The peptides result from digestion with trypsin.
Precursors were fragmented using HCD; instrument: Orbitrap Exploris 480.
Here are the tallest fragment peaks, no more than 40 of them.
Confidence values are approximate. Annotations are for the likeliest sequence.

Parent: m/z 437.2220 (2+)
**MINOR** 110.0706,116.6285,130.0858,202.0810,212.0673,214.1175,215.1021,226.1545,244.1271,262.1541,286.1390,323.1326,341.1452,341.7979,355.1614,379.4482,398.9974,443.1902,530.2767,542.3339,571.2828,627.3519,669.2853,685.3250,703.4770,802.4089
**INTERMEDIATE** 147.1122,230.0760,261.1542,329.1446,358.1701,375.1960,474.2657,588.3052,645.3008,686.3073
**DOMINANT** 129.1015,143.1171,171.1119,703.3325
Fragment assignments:
ion	m/z
y1-H2O	129.10
y1-NH3	130.09
a2	143.12
y1	147.11
b2	171.11
internal DN-CO	202.08
internal NV	214.12
internal VD	215.10
internal DN	230.08
y2-NH3	244.13
y2	261.15
b3	286.14
internal VDN	329.14
y3-NH3	358.17
y3	375.20
y4	474.27
y5-NH3	571.28
y5	588.31
y6-H2O	685.33
y6-NH3	686.31
y6	703.33
y7	802.41
First choice: AVDNVNNK (confidence 99%)
Modified residues: none; Chemical formula: C35H60N12O14; Calculated monoisotopic mass: 872.4352 Da; Error: -6.6 ppm; Intensity explained: 85%; Bonds covered: 7 of 7; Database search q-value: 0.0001; Measured neutral mass: 872.429 Da; Residues the ladder does not order: none